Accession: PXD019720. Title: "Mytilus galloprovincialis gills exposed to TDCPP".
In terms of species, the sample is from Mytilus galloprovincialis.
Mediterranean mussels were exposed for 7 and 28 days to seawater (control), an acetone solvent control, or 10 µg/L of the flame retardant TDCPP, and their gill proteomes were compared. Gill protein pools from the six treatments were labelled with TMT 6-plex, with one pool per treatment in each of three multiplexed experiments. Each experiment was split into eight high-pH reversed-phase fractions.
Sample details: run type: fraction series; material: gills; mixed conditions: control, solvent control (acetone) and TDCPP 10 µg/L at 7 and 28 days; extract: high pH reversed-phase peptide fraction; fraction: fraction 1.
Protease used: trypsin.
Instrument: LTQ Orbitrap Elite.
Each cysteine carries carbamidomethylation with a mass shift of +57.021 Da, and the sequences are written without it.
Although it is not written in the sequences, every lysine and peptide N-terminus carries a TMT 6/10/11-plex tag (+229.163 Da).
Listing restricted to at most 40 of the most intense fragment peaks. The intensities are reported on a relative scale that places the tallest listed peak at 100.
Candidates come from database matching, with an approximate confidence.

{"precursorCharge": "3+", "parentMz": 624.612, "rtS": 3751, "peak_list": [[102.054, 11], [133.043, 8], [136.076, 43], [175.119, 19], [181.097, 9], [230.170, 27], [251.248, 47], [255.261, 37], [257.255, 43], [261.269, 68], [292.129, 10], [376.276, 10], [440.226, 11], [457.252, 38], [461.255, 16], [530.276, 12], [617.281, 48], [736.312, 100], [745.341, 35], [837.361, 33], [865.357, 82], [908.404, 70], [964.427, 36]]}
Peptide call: SGSCDEVYQCPNAR
Reliability: near certain, 99%
Chemical formula: C72[13C]4H119N22[15N]O28S2
Calculated mass: 1870.8141 Da
Explained intensity: 72%
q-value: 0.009
Protein match: Uncharacterized protein (MGAL_10B080421, A0A8B6HF91)
Residues: 19-32
Cleavage: one end was not made by the enzyme
Order not fixed by the main ion series: S1-S3, C4-D5, P11-A13
Interpreted peaks:
b5	736.312
b6	865.357
y7	908.404
y5	617.281
imm(Y)	136.076
y4	457.252
b7	964.427
y6	745.341
a6	837.361
intact tag	230.170
y1	175.119
b3	461.255
y4-NH3	440.226
imm(E)	102.054
int(YQ)	292.129
imm(C(cam))	133.043